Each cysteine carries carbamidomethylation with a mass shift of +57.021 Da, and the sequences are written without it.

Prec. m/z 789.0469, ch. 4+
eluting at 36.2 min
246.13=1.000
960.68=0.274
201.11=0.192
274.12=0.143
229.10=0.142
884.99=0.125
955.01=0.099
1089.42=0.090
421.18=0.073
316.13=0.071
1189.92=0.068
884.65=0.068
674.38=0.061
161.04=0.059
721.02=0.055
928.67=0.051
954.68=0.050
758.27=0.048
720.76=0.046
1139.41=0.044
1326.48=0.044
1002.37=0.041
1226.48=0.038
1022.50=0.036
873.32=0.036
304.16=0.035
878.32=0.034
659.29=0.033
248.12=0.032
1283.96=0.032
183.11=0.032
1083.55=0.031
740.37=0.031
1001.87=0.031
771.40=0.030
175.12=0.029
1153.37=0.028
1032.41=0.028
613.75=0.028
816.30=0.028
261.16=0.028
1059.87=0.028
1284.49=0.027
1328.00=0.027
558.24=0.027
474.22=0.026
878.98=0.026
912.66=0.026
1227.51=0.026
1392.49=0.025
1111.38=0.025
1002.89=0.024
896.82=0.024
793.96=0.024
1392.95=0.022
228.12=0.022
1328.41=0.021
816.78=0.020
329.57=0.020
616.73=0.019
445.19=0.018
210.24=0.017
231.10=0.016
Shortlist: {"CIPMSWTCDKEDDCEHGEDETHCNK": "very high"}
Chemical formula: C124H185N37O50S5
Theoretical neutral mass: 3152.1675 Da
Precursor mass error: -2.8 ppm
Explained intensity: 68%
Bonds covered: 14 of 24
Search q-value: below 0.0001
Protein match: Prolow-density lipoprotein receptor-related protein 1 (LRP1, Q07954)
Location: 2708-2732
Taxon: Homo sapiens
Neutral mass: 3152.158 Da
Residues whose order the peaks leave open: C1-I2, P3-M4, S5-W6, C8-D9, K10-E11, C14-E15, E18-E20, N24-K25
Assignments:
mz,ion
201.11,internal-PM-CO
229.10,internal-PM
231.10,internal-ET
246.13,a2
261.16,y2
274.12,b2
316.13,internal-PMS
421.18,y3
558.24,y4
613.75,y10 2+
659.29,y5
758.27,y12 2+
873.32,y14 2+
884.65,y21 3+
884.99,y21 3+ isotope
960.68,y23 3+
1001.87,y16 2+
1002.37,y16 2+ isotope
1032.41,y8
1089.42,y9
1139.41,y18 2+
1189.92,y19 2+
1226.48,y10
1326.48,y21 2+

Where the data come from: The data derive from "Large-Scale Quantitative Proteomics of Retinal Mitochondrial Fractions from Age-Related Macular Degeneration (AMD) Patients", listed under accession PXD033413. The specimen is from Homo sapiens. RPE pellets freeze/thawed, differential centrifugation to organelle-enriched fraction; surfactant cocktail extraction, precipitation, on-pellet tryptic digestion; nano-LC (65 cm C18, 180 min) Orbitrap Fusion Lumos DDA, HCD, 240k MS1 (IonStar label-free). Recorded for this sample: material: retinal pigment epithelium, organelle-enriched fraction; clinical group: early AMD (Minnesota Grading System stage 2). The peptides come from proteins digested with trypsin. The data come from Orbitrap Fusion Lumos.